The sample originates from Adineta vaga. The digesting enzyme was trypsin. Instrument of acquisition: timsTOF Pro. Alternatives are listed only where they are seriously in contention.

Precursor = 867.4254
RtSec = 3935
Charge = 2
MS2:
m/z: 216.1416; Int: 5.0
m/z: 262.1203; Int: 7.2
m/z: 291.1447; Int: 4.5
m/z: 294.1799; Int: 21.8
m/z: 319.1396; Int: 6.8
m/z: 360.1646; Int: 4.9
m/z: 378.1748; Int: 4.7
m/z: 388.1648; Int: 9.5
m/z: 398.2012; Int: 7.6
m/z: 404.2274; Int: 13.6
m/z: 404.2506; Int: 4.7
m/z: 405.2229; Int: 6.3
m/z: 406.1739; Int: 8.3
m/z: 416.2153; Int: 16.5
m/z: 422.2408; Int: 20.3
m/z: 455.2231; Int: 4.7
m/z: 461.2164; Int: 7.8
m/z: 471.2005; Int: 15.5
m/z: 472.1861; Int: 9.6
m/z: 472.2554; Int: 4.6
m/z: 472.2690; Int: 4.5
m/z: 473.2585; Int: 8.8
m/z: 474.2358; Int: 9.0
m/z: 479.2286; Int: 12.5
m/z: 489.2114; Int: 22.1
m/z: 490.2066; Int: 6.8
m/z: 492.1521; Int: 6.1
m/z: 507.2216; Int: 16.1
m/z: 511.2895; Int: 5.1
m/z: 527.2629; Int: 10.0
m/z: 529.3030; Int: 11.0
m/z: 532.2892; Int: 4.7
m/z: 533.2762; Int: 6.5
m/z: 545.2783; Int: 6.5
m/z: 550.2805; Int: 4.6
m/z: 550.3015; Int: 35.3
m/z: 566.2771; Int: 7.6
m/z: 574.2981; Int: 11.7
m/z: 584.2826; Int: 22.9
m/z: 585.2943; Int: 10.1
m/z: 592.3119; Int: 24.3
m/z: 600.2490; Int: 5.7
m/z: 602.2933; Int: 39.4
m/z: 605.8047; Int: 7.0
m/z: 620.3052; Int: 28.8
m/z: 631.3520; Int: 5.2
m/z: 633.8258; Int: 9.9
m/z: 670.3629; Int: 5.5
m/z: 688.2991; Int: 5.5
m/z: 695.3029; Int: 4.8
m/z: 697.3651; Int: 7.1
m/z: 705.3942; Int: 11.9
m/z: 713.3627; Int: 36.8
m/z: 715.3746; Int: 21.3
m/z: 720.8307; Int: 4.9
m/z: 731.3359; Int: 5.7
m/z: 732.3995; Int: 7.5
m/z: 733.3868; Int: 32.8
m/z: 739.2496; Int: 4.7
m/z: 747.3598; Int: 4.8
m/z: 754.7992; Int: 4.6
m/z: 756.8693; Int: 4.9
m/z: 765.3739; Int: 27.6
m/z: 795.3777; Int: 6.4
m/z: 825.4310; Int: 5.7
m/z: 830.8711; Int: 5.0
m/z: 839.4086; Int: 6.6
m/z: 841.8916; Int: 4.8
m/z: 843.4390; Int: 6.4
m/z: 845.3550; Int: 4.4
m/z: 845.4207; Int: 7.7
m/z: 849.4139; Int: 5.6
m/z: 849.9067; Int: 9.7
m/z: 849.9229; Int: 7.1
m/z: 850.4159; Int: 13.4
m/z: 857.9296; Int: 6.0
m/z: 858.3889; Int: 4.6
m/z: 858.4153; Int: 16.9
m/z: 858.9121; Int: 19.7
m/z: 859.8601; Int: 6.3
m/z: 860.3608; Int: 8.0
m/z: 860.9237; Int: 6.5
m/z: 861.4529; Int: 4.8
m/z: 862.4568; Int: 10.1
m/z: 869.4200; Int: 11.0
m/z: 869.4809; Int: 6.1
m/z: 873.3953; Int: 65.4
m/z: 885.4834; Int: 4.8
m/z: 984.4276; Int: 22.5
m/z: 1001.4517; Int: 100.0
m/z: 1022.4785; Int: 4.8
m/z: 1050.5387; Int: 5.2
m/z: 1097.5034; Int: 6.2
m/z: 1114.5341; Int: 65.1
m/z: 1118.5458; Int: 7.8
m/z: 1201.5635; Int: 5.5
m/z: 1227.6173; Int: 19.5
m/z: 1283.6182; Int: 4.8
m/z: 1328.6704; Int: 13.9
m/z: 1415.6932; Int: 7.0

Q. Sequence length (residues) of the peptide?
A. Its length is 15 residues.

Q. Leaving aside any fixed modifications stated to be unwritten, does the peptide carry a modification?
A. Yes, namely carbamidomethylation on C10.

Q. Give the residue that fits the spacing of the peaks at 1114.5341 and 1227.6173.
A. A difference of 113.0832 is observed; it matches leucine or isoleucine (L/I), residue mass 113.0841.

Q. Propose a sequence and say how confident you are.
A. GFGGSTLLQC[Carbamidomethyl]YQQFK
Estimated confidence: 99%

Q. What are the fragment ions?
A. 262.12 is b3, 291.14 is a4, 294.18 is y2, 319.14 is b4, 378.17 is a5, 388.16 is b5-H2O, 404.23 is y3-H2O, 406.17 is b5, 422.24 is y3, 479.23 is a6, 489.21 is b6-H2O, 507.22 is b6, 532.29 is y4-H2O, 533.28 is y4-NH3, 550.30 is y4, 592.31 is a7, 602.29 is b7-H2O, 605.80 is y9-NH3(2+), 620.31 is b7, 705.39 is a8, 713.36 is y5, 715.37 is b8-H2O, 733.39 is b8, 756.87 is y13-NH3(2+), 765.37 is y13(2+), 843.44 is b9-H2O, 858.42 is prec-H2O(2+), 858.91 is prec-NH3(2+), 861.45 is b9, 873.40 is y6, 984.43 is y7-NH3, 1001.45 is y7, 1097.50 is y8-NH3, 1114.53 is y8, 1227.62 is y9, 1328.67 is y10, 1415.69 is y11